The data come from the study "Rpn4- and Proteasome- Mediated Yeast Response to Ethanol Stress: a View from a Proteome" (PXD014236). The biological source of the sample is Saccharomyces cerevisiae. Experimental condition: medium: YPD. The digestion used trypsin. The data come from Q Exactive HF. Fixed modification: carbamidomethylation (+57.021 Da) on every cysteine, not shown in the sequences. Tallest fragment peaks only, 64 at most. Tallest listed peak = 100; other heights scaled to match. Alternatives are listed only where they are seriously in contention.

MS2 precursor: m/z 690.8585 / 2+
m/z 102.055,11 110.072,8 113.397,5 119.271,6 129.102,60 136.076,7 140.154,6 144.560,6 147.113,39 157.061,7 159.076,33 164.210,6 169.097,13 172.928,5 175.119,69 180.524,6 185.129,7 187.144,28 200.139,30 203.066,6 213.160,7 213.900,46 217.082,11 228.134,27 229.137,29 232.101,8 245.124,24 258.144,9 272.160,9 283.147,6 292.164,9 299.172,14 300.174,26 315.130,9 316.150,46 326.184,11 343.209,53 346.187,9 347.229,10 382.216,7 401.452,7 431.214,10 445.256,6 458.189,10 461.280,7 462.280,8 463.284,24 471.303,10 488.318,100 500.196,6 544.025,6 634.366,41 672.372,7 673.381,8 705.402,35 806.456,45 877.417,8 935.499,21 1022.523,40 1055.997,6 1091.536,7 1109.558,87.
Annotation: imm. E = 102.06 | imm. Y = 136.08 | b2 = 159.08 | y1 = 175.12 | b3 = 272.16 | y3-NH3 = 326.18 | y3 = 343.21 | y4 = 471.30 | y5 = 634.37 | y6 = 705.40 | y7 = 806.46 | y8 = 935.50 | y9 = 1022.52 | y10 = 1109.56
Best candidate: SAISSETAYKPAR (99%)
Modified residues: none
Elemental formula: C59H97N17O21
Theoretical neutral mass: 1379.7045 Da
Error: -1.5 ppm
Bond coverage: 10 of 12
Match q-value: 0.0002
From protein: Uncharacterized protein YNL134C (YNL134C, P53912)
Species: Saccharomyces cerevisiae
Observed mass: 1379.702 Da
Peptide ends: one end was not made by the enzyme
Stretches of unproven order: S1-A2, P11-A12